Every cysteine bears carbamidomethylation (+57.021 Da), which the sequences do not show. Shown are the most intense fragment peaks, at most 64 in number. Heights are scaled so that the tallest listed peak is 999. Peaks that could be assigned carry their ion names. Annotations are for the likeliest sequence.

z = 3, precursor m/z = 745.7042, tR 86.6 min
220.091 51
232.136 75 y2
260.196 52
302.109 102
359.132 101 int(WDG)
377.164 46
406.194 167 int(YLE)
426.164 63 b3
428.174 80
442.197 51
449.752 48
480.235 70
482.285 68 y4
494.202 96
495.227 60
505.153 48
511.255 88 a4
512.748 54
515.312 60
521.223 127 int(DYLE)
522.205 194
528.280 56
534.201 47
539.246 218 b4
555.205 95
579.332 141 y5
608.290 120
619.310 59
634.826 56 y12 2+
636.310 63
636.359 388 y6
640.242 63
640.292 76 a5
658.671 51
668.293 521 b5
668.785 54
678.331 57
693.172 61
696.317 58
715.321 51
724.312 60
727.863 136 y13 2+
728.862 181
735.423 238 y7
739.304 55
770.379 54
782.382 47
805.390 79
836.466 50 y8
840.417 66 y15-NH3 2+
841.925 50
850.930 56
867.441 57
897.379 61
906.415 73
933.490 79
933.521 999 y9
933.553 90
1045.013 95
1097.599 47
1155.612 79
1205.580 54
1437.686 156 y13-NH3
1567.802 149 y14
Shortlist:
  FDYLEIWDGYPTVGPHIGR: firm
Modifications: none
Precursor mass error: +5.0 ppm
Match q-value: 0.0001
Measured neutral mass: 2234.091 Da
Order taken from the database: F1-Y3, D8-Y10, H16-I17, G18-R19

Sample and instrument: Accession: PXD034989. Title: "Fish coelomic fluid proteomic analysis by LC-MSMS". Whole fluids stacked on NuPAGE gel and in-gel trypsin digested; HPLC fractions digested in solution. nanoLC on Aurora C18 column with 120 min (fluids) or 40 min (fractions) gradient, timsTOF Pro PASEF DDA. Protease: trypsin. Mass spectrometer: timsTOF Pro.